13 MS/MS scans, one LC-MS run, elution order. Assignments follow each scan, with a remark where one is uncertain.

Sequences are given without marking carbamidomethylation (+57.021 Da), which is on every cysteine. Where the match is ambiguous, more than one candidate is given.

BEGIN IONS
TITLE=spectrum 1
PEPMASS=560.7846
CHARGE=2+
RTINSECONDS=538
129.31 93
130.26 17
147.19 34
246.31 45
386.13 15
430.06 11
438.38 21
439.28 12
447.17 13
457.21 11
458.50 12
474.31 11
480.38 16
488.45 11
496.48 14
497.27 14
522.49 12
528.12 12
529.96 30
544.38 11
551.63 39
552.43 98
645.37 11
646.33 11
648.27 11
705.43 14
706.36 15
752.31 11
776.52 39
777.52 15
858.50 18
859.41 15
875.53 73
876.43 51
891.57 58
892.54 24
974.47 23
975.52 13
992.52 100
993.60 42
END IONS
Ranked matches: {"KTDAPQPDVK and a sodium ion in place of a proton (+21.982 Da), position not fixed by the fragments": "fairly high"}
From protein: Calnexin (CANX, P27824)
Fragment ions:
  129.31 y1-18
  147.19 y1
  246.31 y2
  438.38 b8^2
  480.38 y4
  551.63 prec-18^2
  705.43 y6
  776.52 y7
  777.52 y7 13C
  858.50 b8-17
  875.53 b8
  876.43 b8 13C
  891.57 y8
  892.54 y8 13C
  974.47 b9
  992.52 y9
  993.60 y9 13C

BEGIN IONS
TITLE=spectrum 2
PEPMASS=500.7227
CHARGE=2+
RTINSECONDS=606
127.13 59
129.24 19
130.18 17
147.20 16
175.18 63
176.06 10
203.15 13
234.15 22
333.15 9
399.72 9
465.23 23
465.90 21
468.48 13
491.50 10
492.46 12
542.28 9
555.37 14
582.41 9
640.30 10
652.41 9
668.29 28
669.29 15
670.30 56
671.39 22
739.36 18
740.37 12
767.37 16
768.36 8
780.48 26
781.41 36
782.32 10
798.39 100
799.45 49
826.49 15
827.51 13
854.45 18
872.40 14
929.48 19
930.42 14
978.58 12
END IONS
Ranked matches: {"AMQDAEVSK + a sodium ion in place of a proton (+21.982 Da) (site open)": "fairly high"}
From protein: Stress-70 protein, mitochondrial (HSPA9, P38646)
Fragment ions:
  129.24 y1-18
  147.20 y1
  175.18 a2
  203.15 b2
  234.15 y2
  333.15 y3
  399.72 y7^2
  465.23 y8^2
  555.37 y5
  640.30 a6
  668.29 b6
  669.29 b6 13C
  670.30 y6
  671.39 y6 13C
  739.36 a7
  767.37 b7
  768.36 b7 13C
  781.41 y7-17
  782.32 y7-17 13C
  798.39 y7
  799.45 y7 13C
  854.45 b8
  929.48 y8
  930.42 y8 13C

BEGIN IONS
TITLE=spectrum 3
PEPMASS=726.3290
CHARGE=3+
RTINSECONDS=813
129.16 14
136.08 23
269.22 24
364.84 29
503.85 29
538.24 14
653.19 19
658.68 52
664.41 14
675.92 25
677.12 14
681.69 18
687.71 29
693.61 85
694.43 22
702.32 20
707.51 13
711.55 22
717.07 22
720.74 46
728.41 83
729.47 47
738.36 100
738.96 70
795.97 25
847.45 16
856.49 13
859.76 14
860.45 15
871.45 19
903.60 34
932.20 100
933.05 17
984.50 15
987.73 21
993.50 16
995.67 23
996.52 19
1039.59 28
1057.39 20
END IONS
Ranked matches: {"VSQGSKDPAEGDGAQPEETPR + a sodium ion in place of a proton (+21.982 Da) (site open)": "fairly high"}
From protein: Neutral alpha-glucosidase AB (GANAB, Q14697)
Fragment ions:
  364.84 y6^2
  664.41 y19^3
  693.61 y20^3
  702.32 b7
  720.74 prec-18^3
  728.41 y6
  729.47 y6 13C
  738.36 y14^2
  795.97 y15^2
  856.49 y7
  859.76 y16^2
  903.60 y17^2
  932.20 y18^2
  984.50 y9
  1039.59 y20^2

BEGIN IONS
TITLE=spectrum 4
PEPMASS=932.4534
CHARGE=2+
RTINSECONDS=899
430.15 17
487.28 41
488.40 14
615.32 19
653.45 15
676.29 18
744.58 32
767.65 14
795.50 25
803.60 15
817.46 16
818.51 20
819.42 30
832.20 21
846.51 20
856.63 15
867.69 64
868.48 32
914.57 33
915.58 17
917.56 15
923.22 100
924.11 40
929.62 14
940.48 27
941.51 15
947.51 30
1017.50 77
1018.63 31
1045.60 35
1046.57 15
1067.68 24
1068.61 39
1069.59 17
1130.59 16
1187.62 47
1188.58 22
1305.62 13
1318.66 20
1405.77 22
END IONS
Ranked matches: {"KAEESMGIGSEEKPGTGR as its M+1 isotope": "high"}
From protein: Paralemmin-3 (PALM3, A6NDB9)
Stretches of unproven order: K1-E4, G9-E11, P14-R18
Fragment ions:
  430.15 a4
  487.28 y5
  488.40 y5 13C
  615.32 y6
  676.29 b6
  744.58 y7
  818.51 a8
  846.51 b8
  923.22 prec-18^2
  1017.50 y10
  1018.63 y10 13C
  1130.59 y11
  1187.62 y12
  1188.58 y12 13C
  1318.66 y13
  1405.77 y14

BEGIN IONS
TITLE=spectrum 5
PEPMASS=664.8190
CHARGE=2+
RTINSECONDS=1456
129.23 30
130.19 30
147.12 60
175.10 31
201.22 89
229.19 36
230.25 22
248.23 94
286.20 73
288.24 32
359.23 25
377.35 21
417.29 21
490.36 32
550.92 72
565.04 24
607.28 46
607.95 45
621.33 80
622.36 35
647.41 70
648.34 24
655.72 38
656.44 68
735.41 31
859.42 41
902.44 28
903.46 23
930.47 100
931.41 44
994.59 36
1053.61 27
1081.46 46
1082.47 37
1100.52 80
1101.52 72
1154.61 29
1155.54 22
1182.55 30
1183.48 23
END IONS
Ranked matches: {"DLGLAQDSATSTK + a sodium ion in place of a proton (+21.982 Da) (site open)": "fairly high"}
From protein: 3-hydroxyisobutyrate dehydrogenase, mitochondrial (HIBADH, P31937)
Fragment ions:
  129.23 y1-18
  147.12 y1
  201.22 a2
  229.19 b2
  248.23 y2
  286.20 b3
  550.92 y11^2
  607.28 y12^2
  655.72 prec-18^2
  735.41 b7
  859.42 y8
  930.47 y9
  931.41 y9 13C
  994.59 b10
  1053.61 a11
  1081.46 b11
  1082.47 b11 13C
  1100.52 y11
  1154.61 a12
  1182.55 b12
  1183.48 b12 13C

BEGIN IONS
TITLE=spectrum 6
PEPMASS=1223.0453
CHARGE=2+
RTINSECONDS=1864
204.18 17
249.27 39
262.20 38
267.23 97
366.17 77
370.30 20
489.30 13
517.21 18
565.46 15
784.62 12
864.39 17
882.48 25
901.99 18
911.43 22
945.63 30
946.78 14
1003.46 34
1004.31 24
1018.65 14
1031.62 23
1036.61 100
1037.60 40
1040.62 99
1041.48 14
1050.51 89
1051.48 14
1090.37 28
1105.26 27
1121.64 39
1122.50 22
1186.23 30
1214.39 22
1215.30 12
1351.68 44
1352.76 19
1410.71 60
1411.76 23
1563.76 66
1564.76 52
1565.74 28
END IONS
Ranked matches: {"EHVPSGQFPDTEAPATSETSN[Deamidated]SR": "fairly high"}
From protein: Starch-binding domain-containing protein 1 (STBD1, O95210)
Stretches of unproven order: E1-H2, P4-F8, P9-D10, T11-E12, P14-E18, T19-N21, S22-R23
Fragment ions:
  249.27 b2-18
  262.20 y2
  267.23 b2
  366.17 b3
  565.46 y5
  864.39 y8-18 or b8-18
  882.48 y8 or b8
  1031.62 y20-18^2
  1040.62 y20^2
  1050.51 y10
  1051.48 y10 13C
  1090.37 y21^2
  1121.64 y11
  1122.50 y11 13C
  1214.39 prec-18^2
  1351.68 y13
  1352.76 y13 13C
  1563.76 y15
  1564.76 y15 13C

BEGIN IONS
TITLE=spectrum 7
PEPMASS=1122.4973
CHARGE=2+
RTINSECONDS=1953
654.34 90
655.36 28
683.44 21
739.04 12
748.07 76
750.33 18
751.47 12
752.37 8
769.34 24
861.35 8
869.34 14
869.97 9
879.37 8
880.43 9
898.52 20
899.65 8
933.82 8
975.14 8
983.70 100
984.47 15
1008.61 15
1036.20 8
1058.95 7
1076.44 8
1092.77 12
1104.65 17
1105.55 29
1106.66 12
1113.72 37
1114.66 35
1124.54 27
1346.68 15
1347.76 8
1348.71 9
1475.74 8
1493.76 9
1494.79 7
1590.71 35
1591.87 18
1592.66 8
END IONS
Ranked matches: {"YDVEKDEPVRDEN[Deamidated]GYCVR": "fairly high"}
From protein: Long-chain fatty acid transport protein 2 (SLC27A2, O14975)
Stretches of unproven order: Y1-D2, K5-D6, P8-D11, G14-R18
Fragment ions:
  654.34 y5
  655.36 y5 13C
  683.44 y11^2
  748.07 y12^2
  750.33 b6
  769.34 y6
  861.35 b7-18
  869.34 y14^2
  879.37 b7
  880.43 y7-18
  898.52 y7
  899.65 y7 13C
  933.82 y15^2
  983.70 y16^2
  1113.72 prec-18^2
  1346.68 b11
  1348.71 y11-17
  1475.74 b12
  1590.71 b13
  1591.87 b13 13C

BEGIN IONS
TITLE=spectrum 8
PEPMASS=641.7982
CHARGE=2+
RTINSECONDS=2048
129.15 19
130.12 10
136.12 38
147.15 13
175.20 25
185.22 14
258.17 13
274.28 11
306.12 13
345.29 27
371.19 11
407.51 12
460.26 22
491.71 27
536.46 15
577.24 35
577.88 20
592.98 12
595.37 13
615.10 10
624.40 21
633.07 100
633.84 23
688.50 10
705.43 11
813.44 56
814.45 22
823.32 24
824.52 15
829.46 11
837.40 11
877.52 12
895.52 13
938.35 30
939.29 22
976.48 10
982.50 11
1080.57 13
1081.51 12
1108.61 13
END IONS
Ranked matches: {"EQISDIDDAVR with a sodium ion in place of a proton (+21.982 Da); the site is not settled": "fairly high"}
From protein: Activated RNA polymerase II transcriptional coactivator p15 (SUB1, P53999)
Fragment ions:
  175.20 y1
  258.17 b2
  274.28 y2
  345.29 y3
  371.19 b3
  460.26 y4
  577.24 y10^2 or b5-18
  595.37 b5
  633.07 prec-18^2
  688.50 y6
  823.32 b7
  895.52 y8-17
  938.35 b8
  939.29 b8 13C
  1080.57 a10
  1108.61 b10

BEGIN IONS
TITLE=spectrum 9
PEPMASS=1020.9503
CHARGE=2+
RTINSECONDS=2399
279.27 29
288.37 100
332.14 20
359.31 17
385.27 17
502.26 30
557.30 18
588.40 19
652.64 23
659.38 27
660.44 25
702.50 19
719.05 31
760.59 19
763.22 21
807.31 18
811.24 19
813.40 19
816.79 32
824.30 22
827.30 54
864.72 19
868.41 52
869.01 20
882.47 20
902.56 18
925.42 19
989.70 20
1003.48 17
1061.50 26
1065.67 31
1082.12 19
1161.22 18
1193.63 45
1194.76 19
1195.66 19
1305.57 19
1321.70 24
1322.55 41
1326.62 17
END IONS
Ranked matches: {"GESDPAYQQYQDAANN[Deamidated]LR": "medium", "GESDPAYQQYQDAAN[Deamidated]NLR": "very low"}
From protein: Protein disulfide-isomerase A4 (PDIA4, P13667)
Fragment ions (best match):
  288.37 y2
  385.27 y3-18
  557.30 b6
  588.40 y5
  659.38 y6
  827.30 y14^2
  902.56 y8
  1065.67 y9
  1193.63 y10
  1194.76 y10 13C
  1321.70 y11

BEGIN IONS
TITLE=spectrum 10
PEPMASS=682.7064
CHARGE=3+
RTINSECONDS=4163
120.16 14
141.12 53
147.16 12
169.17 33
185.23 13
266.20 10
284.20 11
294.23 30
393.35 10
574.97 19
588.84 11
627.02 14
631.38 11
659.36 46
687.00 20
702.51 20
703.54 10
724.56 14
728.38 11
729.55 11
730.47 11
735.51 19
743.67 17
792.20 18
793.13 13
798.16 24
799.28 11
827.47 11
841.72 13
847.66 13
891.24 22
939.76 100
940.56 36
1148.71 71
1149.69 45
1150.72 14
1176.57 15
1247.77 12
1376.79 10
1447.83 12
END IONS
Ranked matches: unidentified

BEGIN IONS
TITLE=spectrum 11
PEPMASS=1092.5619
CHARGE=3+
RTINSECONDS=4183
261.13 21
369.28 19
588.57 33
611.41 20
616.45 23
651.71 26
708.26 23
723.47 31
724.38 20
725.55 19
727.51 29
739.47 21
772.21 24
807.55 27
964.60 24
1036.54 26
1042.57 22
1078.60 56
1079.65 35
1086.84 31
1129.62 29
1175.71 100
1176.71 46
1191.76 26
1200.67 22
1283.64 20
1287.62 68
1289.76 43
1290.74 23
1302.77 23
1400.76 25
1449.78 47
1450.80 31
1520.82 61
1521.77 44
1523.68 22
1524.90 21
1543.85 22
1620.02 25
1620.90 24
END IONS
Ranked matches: {"KLVN[Deamidated]SVAGCADDALAGLVACNPNLQLLQGHR": "medium"}
Fragment ions:
  369.28 y3
  588.57 y10^2
  616.45 b12^2
  651.71 b13^2
  708.26 b14^2
  723.47 y6
  772.21 b16^2
  964.60 y8
  1078.60 y9
  1079.65 y9 13C
  1086.84 prec-18^3
  1175.71 y10
  1176.71 y10 13C
  1289.76 y11
  1290.74 y11 13C
  1302.77 b13
  1449.78 y12
  1450.80 y12 13C
  1520.82 y13
  1521.77 y13 13C
  1543.85 b16
  1620.02 y14
  1620.90 y14 13C

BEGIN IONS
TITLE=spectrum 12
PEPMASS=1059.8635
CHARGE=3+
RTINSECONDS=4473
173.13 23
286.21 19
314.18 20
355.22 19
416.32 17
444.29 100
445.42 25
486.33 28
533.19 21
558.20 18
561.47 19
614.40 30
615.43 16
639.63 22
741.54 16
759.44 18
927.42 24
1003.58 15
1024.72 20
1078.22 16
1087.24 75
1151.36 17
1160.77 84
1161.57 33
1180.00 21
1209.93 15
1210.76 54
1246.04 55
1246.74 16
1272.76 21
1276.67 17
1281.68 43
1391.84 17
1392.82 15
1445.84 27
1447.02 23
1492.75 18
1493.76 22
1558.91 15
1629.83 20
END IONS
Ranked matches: {"TAIEAMAAVFGGTQSLHTN[Deamidated]SFDEALGLPTVK": "fairly high"}
From protein: Methylmalonyl-CoA mutase, mitochondrial (MMUT, P22033)
Stretches of unproven order: T1-A2, E4-A5, M6-A7, G11-L16, S20-D22, E23-L25, G26-L27, P28-K31
Fragment ions:
  173.13 b2
  286.21 b3
  444.29 y4
  445.42 y4 13C
  486.33 b5
  614.40 y6
  759.44 b8
  927.42 y9
  1078.22 y21-18^2
  1087.24 y21^2
  1160.77 y22^2
  1209.93 y23^2
  1246.04 y24^2
  1276.67 y12
  1391.84 y13
  1392.82 y13 13C
  1492.75 y14
  1629.83 y15

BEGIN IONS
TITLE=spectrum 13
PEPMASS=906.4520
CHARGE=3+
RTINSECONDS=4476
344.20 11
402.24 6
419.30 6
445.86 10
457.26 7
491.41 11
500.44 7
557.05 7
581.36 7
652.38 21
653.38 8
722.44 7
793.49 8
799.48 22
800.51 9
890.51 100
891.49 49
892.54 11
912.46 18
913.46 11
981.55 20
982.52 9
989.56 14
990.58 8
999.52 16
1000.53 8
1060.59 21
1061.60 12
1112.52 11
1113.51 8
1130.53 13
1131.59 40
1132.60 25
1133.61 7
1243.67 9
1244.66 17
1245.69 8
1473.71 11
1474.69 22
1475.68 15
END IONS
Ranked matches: {"HSQDLAFLSMLN[Deamidated]DIAAVPATAMPFR": "fairly high"}
From protein: Fatty acid synthase (FASN, P49327)
Stretches of unproven order: H1-L5, N12-D13, T20-M22, P23-R25
Fragment ions:
  402.24 y3-17
  419.30 y3
  445.86 y8^2
  500.44 b9^2
  581.36 b5
  652.38 b6
  653.38 b6 13C
  722.44 y6
  793.49 y7
  799.48 b7
  800.51 b7 13C
  890.51 y8
  891.49 y8 13C
  912.46 b8
  913.46 b8 13C
  981.55 b9-18
  989.56 y9
  990.58 y9 13C
  999.52 b9
  1000.53 b9 13C
  1060.59 y10
  1061.60 y10 13C
  1112.52 b10-18
  1130.53 b10
  1131.59 y11
  1132.60 y11 13C
  1243.67 b11
  1244.66 y12
  1245.69 y12 13C
  1473.71 b13
  1474.69 y14
  1475.68 y14 13C

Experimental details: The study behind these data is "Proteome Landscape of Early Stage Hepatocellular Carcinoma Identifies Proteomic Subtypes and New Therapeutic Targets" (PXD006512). Sample origin: Homo sapiens. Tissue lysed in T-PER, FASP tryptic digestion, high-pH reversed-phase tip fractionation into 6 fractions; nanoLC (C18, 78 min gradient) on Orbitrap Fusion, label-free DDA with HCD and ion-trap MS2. Protease: trypsin. Fragmentation: HCD; instrument: Orbitrap Fusion. Fragment masses are of low resolution, good to about 0.5 m/z.